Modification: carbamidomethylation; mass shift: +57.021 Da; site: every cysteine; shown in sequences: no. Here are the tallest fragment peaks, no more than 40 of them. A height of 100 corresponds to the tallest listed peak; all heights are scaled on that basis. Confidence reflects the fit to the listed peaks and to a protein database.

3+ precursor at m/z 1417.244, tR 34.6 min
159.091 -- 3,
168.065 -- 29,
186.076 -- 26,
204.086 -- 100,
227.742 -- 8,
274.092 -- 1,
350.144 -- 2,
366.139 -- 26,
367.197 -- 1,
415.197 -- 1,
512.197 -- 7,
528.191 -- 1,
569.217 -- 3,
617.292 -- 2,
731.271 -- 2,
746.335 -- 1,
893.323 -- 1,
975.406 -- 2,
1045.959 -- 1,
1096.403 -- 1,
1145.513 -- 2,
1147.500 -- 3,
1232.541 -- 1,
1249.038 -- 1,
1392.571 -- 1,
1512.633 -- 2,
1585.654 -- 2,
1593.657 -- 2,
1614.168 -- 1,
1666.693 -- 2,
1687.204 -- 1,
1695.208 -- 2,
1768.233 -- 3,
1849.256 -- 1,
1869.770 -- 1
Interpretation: LDWLGNCSGLNDESYGYK carrying about 2159 Da of N-glycan of unsettled composition
How sure: 90%
Runners-up: nothing close
Precursor neutral mass: 4248.710 Da
Peaks accounted for:
  367.197 y3
  617.292 y5
  746.335 y6
  975.406 y8
  1145.513 y10
  1232.541 y11
  1392.571 y12
  415.197 b3
  168.065 HexNAc-2H2O
  186.076 HexNAc-H2O
  204.086 HexNAc
  366.139 HexHexNAc
  512.197 HexHexNAcFuc
  528.191 Hex2HexNAc
  1045.959 Y0(2+)
  1147.500 Y1(2+)
  1249.038 Y2(2+)
  159.091 W immonium

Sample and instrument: Protein cleavage by trypsin. The data were collected using HCD fragmentation.